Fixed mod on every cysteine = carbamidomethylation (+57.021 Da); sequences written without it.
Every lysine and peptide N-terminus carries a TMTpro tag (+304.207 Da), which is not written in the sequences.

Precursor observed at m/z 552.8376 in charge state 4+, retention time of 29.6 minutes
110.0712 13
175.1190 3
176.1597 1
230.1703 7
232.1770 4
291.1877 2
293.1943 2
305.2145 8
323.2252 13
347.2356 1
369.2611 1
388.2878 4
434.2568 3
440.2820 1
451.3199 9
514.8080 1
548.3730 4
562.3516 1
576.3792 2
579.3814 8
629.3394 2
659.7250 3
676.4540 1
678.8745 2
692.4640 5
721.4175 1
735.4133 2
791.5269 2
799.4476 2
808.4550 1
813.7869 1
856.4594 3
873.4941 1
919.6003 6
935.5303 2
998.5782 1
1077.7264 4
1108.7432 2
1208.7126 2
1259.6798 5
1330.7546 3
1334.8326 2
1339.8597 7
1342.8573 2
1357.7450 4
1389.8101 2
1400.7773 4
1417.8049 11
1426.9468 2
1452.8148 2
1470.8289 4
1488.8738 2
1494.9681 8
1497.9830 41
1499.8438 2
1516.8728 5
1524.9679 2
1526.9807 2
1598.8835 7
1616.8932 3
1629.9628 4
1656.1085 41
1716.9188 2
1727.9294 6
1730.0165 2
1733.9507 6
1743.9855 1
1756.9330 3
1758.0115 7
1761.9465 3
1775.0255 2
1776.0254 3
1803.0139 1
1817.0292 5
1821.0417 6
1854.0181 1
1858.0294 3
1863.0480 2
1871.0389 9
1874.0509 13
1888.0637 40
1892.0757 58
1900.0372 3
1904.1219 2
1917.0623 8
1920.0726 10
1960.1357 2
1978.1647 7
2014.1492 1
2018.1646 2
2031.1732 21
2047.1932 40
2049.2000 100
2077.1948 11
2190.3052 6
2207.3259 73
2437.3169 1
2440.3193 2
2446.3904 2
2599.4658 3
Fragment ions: y1 = 451.3199; y2 = 579.3814; y3 = 692.4640; y4 = 791.5269; b4 = 856.4594; b6 = 1417.8049; b7 = 1516.8728; b8 = 1629.9628; b9 = 1758.0115; y2-NH3 = 562.3516; y9-H2O = 1730.0165; b6-NH3 = 1400.7773; b7-NH3 = 1499.8438; a6 = 1389.8101; a7 = 1488.8738; imm(H) = 110.0712; intact tag = 305.2145
Proposed sequence: REHEKEVLQK
Posterior probability: 90%
Modifications: only the fixed ones
Formula: C79[13C]21H169N21[15N]6O27
Error: +0.2 ppm
Cleavages seen: 5 of 9
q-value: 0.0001
Measured neutral mass: 2207.321 Da
Order not fixed by the main ion series: R1-E4, K5-E6

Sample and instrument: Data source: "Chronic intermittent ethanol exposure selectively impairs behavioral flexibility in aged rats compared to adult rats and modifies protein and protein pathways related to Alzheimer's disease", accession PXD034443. The specimen is from Rattus norvegicus. The sample: material: hippocampus; time: aged (70 weeks old at start); tmt mix: ethanol gavage and water gavage rats; fraction: 3. The protein sample was treated with trypsin for digestion. The measurements were made on Q Exactive HF.